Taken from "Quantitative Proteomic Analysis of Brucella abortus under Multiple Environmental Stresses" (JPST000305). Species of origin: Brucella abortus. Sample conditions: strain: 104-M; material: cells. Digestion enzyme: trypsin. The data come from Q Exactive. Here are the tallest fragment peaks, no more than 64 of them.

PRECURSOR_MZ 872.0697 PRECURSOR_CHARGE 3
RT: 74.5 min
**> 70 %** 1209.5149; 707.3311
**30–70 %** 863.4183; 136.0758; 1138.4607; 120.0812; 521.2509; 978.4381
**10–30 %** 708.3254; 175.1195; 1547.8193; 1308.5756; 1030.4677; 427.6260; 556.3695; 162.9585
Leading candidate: ENSVETVEAAYLVAC(cam)DGVWSMQR
Match probability: 0.90
Not ruled out: nothing close
Molecular formula: C111H172N30O39S2; Calculated mass: 2613.1839 Da; Bonds covered: 9 of 22; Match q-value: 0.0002; Protein's organism: Brucella abortus; Observed mass: 2613.187 Da; Order not fixed by the main ion series: E1-A10, Y11-L12, G17-V18, S20-Q22
Peak assignments: 175.1195 y1 | 521.2509 y4 | 707.3311 y5 | 863.4183 y7 | 978.4381 y8 | 1138.4607 y9 | 1209.5149 y10 | 1308.5756 y11 | 1030.4677 b10 | 136.0758 immonium Y